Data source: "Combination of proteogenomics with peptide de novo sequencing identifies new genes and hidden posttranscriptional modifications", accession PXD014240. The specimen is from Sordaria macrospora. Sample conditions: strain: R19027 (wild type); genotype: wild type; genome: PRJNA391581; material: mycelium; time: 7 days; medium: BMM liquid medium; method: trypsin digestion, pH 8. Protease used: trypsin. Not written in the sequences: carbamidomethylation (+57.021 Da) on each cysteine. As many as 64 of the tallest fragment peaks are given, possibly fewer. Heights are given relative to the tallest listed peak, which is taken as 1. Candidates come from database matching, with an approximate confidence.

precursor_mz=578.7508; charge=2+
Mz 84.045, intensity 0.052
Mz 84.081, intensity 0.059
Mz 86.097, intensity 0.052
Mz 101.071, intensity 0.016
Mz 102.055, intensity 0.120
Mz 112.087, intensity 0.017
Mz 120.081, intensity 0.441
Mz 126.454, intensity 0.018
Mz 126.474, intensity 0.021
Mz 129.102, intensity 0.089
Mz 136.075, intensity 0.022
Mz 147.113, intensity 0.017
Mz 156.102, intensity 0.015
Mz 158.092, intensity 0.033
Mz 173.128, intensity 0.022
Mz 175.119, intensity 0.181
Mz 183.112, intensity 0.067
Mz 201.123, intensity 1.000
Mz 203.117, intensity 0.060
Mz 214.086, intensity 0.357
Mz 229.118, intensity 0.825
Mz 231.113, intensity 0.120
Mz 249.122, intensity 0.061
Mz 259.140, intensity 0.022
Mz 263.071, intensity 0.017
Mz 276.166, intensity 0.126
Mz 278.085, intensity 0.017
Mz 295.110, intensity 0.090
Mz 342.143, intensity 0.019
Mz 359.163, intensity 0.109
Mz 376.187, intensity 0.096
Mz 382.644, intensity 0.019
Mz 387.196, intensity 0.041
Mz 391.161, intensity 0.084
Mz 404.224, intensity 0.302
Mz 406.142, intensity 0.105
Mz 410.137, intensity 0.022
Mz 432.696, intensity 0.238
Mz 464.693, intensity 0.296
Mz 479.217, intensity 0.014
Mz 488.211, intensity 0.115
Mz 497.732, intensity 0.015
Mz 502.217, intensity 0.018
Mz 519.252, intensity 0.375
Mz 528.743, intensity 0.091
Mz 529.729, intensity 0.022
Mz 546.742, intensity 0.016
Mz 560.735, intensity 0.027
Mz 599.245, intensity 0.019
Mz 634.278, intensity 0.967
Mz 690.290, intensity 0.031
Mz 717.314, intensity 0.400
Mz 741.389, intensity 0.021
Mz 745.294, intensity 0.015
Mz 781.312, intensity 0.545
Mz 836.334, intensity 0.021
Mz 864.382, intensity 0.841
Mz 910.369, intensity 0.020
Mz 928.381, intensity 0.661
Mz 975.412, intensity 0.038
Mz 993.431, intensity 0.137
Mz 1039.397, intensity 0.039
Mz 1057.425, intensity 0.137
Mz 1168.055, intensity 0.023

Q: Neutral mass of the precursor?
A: The calculation (m/z − 1.00728) × 2 returns 1155.487 Da.

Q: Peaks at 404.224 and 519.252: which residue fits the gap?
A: Here the gap is 115.028, a match for aspartate (D) with its residue mass of 115.027.

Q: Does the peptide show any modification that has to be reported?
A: Yes, oxidation on M4.

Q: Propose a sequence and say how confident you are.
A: VEFM(ox)DDQTR
Est. probability: 99%

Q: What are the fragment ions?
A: 84.045 E-18 immonium; 101.071 Q immonium; 102.055 E immonium; 112.087 R-17 immonium; 120.081 F immonium; 158.092 y1-17; 175.119 y1; 201.123 a2; 229.118 b2; 259.140 y2-17; 263.071 internal-M(ox)D; 276.166 y2; 295.110 internal-FM(ox); 359.163 y6-64^2+; 376.187 b3; 382.644 y6-17^2+; 387.196 y3-17; 391.161 y6^2+; 404.224 y3; 410.137 internal-FM(ox)D; 432.696 y7-64^2+; 464.693 y7^2+; 519.252 y4; 634.278 y5; 717.314 y6-64; 781.312 y6; 864.382 y7-64; 910.369 y7-18; 928.381 y7; 993.431 y8-64; 1057.425 y8

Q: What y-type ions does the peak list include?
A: y1, y2, y3, y4, y5, y6, y7 and y8.

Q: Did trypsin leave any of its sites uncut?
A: Zero.

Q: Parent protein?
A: 40S ribosomal protein S28 (SMACR_03312, A0A8S8ZXU8), residues 31 to 39.

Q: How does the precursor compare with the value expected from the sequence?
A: The theoretical m/z is 578.7506, which gives an error of +0.4 ppm.